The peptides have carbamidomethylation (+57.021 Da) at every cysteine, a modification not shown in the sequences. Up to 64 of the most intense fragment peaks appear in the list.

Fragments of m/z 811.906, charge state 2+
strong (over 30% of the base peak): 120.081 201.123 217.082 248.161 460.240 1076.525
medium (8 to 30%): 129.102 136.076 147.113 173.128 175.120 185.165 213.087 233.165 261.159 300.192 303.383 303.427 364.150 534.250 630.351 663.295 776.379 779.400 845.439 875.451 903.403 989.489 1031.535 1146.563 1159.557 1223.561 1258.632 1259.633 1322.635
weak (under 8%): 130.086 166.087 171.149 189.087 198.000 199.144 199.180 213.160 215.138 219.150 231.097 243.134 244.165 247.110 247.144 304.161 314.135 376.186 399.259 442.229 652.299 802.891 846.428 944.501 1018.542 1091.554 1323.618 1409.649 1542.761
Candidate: SEFIDSVSQGIPDTK 99%
Elemental formula: C70H111N17O27
Explained intensity: 42%
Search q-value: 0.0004
Neutral mass: 1621.797 Da
Specificity: one end was not made by the enzyme
Identified fragments:
immonium F	120.081
y1-H2O	129.102
y1-NH3	130.086
y1	147.113
a2	189.087
b2	217.082
y2	248.161
int(PDT)	314.135
b3	364.150
int(FID)	376.186
y4-H2O	442.229
y4	460.240
y6	630.351
precursor-H2O++	802.891
y8	845.439
y9	944.501
y10	1031.535
y11	1146.563

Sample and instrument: The peptides come from proteins digested with trypsin. Dissociation method: HCD.